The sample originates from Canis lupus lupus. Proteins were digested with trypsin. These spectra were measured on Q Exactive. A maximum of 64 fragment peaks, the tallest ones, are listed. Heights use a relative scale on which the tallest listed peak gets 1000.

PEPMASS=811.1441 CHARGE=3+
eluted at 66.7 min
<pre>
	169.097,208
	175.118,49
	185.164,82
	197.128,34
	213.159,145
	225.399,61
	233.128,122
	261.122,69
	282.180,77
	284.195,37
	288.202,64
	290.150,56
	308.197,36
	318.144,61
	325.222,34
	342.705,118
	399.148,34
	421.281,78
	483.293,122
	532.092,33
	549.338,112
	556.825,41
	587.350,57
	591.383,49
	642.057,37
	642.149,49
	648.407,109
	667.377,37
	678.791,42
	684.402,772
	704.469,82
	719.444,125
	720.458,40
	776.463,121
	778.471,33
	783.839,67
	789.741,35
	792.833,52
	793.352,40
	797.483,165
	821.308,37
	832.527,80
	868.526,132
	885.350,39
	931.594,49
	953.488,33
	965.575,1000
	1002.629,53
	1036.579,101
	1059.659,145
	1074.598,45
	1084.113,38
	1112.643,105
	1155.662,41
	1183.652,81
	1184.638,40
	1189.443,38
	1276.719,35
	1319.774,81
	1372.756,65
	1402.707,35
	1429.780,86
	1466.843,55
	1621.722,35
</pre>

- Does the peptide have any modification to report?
  None to report.

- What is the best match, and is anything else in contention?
  VLAPPLLQVAGPYFPALPGLELR (99%)

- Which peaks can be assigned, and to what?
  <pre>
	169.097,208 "int AP"
	175.118,49 "y1"
	185.164,82 "a2"
	197.128,34 "?"
	213.159,145 "b2"
	225.399,61 "?"
	233.128,122 "int PY-CO"
	261.122,69 "int PY"
	282.180,77 "int LAP"
	284.195,37 "b3"
	288.202,64 "y2"
	290.150,56 "?"
	308.197,36 "int PPL"
	318.144,61 "int GPY"
	325.222,34 "?"
	342.705,118 "y6++"
	399.148,34 "?"
	421.281,78 "int PPLL"
	483.293,122 "y9++"
	532.092,33 "?"
	549.338,112 "int PPLLQ"
	556.825,41 "y10++"
	587.350,57 "y5"
	591.383,49 "b6"
	642.057,37 "?"
	642.149,49 "?"
	648.407,109 "int PPLLQV"
	667.377,37 "y6-NH3"
	678.791,42 "?"
	684.402,772 "y6"
	704.469,82 "b7"
	719.444,125 "?"
	720.458,40 "?"
	776.463,121 "?"
	778.471,33 "?"
	783.839,67 "?"
	789.741,35 "?"
	792.833,52 "?"
	793.352,40 "?"
	797.483,165 "y7"
	821.308,37 "?"
	832.527,80 "b8"
	868.526,132 "y8"
	885.350,39 "?"
	931.594,49 "b9"
	953.488,33 "?"
	965.575,1000 "y9"
	1002.629,53 "b10"
	1036.579,101 "?"
	1059.659,145 "b11"
	1074.598,45 "?"
	1084.113,38 "?"
	1112.643,105 "y10"
	1155.662,41 "?"
	1183.652,81 "?"
	1184.638,40 "?"
	1189.443,38 "?"
	1276.719,35 "?"
	1319.774,81 "b13"
	1372.756,65 "y12"
	1402.707,35 "?"
	1429.780,86 "y13"
	1466.843,55 "b14"
	1621.722,35 "?"
</pre>

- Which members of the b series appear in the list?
  b2, b3, b6, b7, b8, b9, b10, b11, b13 and b14.

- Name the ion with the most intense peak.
  Ion: y9. m/z: 965.575. Corresponds to the last 9 residues (PALPGLELR), charge 1+.

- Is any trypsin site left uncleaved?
  Zero.

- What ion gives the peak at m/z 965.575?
  m/z 965.575 = y9; the last 9 residues (PALPGLELR), charge 1+.